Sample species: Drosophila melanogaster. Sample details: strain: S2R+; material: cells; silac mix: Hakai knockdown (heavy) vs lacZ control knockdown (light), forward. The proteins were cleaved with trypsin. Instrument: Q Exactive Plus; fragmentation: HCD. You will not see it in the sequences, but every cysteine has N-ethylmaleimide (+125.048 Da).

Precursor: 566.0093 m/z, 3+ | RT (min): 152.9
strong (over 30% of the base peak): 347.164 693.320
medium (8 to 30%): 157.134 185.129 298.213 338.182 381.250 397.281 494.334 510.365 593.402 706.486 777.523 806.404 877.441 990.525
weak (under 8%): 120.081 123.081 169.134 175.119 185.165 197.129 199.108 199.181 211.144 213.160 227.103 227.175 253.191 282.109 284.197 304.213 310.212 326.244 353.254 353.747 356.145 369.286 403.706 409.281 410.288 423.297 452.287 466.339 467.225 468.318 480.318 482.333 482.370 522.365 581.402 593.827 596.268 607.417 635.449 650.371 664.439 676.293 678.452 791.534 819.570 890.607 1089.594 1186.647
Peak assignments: 157.134: a2; 169.134: int(PV-CO); 175.119: y1; 185.129: b2; 185.165: int(IV-CO); 197.129: int(PV); 199.108: int(PE-CO); 199.181: int(LI-CO); 211.144: int(IP); 213.160: int(IV); 227.103: int(PE); 227.175: int(LI); 284.197: int(VLA); 298.213: b3; 310.212: int(VIP); 326.244: int(LIV); 338.182: y2; 347.164: y5^2; 356.145: int(PEE); 369.286: a4; 381.250: int(PVLA); 397.281: b4; 403.706: y6^2; 409.281: int(VIPV); 423.297: int(IVIP); 467.225: y3; 482.370: a5; 494.334: int(PVLAI); 510.365: b5; 593.827: y10^2; 596.268: y4; 607.417: b6; 650.371: y11^2; 676.293: y5-NH3; 693.320: y5; 706.486: b7; 806.404: y6; 819.570: b8; 877.441: y7; 890.607: b9; 990.525: y8; 1089.594: y9; 1186.647: y10
Candidates:
1) ALIVIPVLAIPEEYR: 0.99
Modified residues: none
Elemental formula: C81H134N18O21
Monoisotopic mass: 1694.9971 Da
Precursor mass error: +5.3 ppm
Backbone bonds with an ion: 13 of 14
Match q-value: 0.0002
Protein match: Splicing factor SRp54 (Srp54, O61646)
Stretches of unproven order: A1-L2